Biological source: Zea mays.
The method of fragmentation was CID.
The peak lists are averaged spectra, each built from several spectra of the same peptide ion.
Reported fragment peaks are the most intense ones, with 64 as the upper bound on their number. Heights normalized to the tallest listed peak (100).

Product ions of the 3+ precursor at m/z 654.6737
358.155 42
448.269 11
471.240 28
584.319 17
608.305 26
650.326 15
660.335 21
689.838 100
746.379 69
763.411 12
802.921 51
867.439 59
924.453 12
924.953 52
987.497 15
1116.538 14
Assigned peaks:
689.838,y12++
746.379,y13++
867.439,y15++
924.953,y16++
802.921,y14++
358.155,b3
471.240,b4
608.305,y11++
584.319,b5
987.497,y9
650.326,y6
1116.538,y10
763.411,y7
448.269,y4
Proposed peptide: LDELIYVESHLSN(deam)LSTK
Confidence in the match: 0.99
Chemical formula: C87H140N20O31
Theoretical neutral mass: 1960.9993 Da
Cleavages seen: 11 of 16
Residues the ladder does not order: S9-H10, S12-N13, L14-K17